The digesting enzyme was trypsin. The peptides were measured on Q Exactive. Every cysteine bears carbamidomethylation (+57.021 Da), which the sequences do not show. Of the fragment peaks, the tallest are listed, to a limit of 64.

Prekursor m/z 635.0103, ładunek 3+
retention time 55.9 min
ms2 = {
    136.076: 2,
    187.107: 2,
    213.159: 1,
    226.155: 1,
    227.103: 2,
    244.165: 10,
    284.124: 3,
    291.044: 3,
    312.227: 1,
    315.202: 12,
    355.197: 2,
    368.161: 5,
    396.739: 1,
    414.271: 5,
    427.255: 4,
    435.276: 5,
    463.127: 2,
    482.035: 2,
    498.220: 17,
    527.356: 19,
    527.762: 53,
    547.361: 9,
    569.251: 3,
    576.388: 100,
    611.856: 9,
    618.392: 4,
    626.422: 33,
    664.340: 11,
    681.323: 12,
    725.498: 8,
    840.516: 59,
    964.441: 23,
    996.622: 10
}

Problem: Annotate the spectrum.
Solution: 244.17 = y2 +PK, 315.20 = y3 +A, 414.27 = y4 +V, 527.36 = y5 +L, 626.42 = y6 +V, 725.50 = y7 +V, 840.52 = y8 +D, 611.86 = y12²⁺, 368.16 = b3 +FGY, 681.32 = b6 +IEA, 964.44 = b9 +PEG, 226.16 = y2-H2O, 213.16 = internal-VL, 227.10 = internal-PE, 284.12 = internal-PEG, 312.23 = internal-VVL, 427.26 = internal-DVVL, 498.22 = internal-PEGVD, 136.08 = imm Y

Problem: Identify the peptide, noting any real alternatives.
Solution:
  FGYIEAPEGVDVVLVAPK, 0.99

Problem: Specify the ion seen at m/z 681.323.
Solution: That peak, m/z 681.323, is b6: the first 6 residues (FGYIEA), charge 1+.

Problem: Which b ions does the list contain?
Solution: b3, b6 and b9.